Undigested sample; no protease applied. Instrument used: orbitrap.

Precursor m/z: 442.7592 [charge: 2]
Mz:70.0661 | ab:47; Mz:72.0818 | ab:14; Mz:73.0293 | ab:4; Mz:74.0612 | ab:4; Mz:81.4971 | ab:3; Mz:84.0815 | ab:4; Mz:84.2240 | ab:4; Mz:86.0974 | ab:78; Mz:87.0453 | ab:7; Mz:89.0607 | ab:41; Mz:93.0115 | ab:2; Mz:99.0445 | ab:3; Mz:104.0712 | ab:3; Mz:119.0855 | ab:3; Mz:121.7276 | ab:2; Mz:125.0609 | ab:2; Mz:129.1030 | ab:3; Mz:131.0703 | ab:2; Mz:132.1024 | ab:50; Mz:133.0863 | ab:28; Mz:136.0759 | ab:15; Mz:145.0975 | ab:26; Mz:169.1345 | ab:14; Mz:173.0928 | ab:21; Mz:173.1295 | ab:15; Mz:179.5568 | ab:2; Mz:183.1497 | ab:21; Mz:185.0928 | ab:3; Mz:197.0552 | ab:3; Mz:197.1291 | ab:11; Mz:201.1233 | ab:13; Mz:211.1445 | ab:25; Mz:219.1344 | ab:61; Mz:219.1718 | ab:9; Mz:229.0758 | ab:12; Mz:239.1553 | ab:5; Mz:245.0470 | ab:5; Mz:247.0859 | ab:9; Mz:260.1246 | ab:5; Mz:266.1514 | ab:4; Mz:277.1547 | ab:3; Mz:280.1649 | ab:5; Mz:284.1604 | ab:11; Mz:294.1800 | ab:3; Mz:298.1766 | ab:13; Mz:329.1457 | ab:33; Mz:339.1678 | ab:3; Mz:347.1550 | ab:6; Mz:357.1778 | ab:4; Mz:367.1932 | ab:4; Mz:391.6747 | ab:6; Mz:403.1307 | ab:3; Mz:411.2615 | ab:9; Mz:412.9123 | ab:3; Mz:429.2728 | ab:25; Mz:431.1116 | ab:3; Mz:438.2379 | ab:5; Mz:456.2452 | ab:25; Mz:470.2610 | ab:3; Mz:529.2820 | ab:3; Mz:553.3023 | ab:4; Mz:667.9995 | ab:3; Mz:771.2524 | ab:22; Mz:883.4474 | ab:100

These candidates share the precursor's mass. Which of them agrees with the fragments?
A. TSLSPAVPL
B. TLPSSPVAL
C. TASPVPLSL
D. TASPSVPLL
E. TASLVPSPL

Option: C; peptide: TASPVPLSL. Count of matched b and y ions: 1 for A, 1 for B, 8 for C, 4 for D and 3 for E.

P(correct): 0.99
Labelled peaks: 132.1024: y1 | 219.1344: y2 | 429.2728: y4 | 173.0928: b2 | 260.1246: b3 | 357.1778: b4 | 456.2452: b5 | 553.3023: b6 | 201.1233: y2-H2O | 411.2615: y4-H2O | 339.1678: b4-H2O | 438.2379: b5-H2O | 74.0612: a1 | 145.0975: a2 | 169.1345: PV-CO internal | 183.1497: PL-CO internal | 185.0928: SP internal | 197.1291: PV internal | 211.1445: PL internal | 266.1514: SPV-H2O internal | 280.1649: PLS-H2O internal | 284.1604: SPV internal | 294.1800: PVP internal | 298.1766: PLS internal | 70.0661: immonium P | 72.0818: immonium V | 86.0974: immonium L/I